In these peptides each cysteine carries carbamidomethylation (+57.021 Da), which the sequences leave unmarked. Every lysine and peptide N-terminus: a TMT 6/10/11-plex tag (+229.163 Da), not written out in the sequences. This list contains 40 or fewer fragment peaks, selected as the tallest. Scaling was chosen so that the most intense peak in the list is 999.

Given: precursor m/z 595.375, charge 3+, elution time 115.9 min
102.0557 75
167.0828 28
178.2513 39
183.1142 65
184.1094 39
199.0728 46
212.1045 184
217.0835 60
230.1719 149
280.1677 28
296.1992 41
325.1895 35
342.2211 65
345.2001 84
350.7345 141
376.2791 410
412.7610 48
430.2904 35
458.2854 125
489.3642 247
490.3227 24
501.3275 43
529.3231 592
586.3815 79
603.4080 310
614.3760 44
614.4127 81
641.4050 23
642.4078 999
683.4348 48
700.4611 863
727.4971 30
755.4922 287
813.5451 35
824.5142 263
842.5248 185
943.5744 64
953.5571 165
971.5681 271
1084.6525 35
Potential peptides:
* DLALISELPNIK [near certain]
Modifications: only the fixed ones | Elemental formula: C76[13C]8H144N16[15N]2O23 | Matched intensity: 95% | Bond coverage: 11 of 11 | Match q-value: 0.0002 | Protein: Isocitrate dehydrogenase [NADP] (Dhaf_1523, B8FP50) | Residues: 372-383 | Observed mass: 1783.103 Da | Order not fixed by the main ion series: none
Assigned peaks: [(376.2791, "y1"), (489.3642, "y2"), (603.4080, "y3"), (700.4611, "y4"), (350.7345, "y4++"), (813.5451, "y5"), (345.2001, "b1"), (458.2854, "b2"), (529.3231, "b3"), (642.4078, "b4"), (755.4922, "b5"), (842.5248, "b6"), (971.5681, "b7"), (1084.6525, "b8"), (586.3815, "y3-NH3"), (683.4348, "y4-NH3"), (342.2211, "y4-NH3++"), (824.5142, "b6-H2O"), (953.5571, "b7-H2O"), (430.2904, "a2"), (501.3275, "a3"), (614.4127, "a4"), (727.4971, "a5"), (943.5744, "a7"), (184.1094, "internal-PN-CO"), (199.0728, "internal-SE-H2O"), (212.1045, "internal-PN"), (217.0835, "internal-SE"), (325.1895, "internal-LPN"), (102.0557, "imm. E"), (230.1719, "cleaved tag")]

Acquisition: Origin (species): Desulfitobacterium hafniense DCB-2. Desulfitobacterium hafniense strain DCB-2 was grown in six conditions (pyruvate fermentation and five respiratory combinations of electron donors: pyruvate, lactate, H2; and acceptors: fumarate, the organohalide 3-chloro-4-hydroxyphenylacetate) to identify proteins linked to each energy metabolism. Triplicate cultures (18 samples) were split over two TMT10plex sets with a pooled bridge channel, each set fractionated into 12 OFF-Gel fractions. Sample details: strain: DCB-2; material: cells; extract: OFF-Gel peptide fraction; fraction: 02. The enzyme used for digestion was trypsin. Instrument: Orbitrap Fusion Lumos; fragmentation: HCD.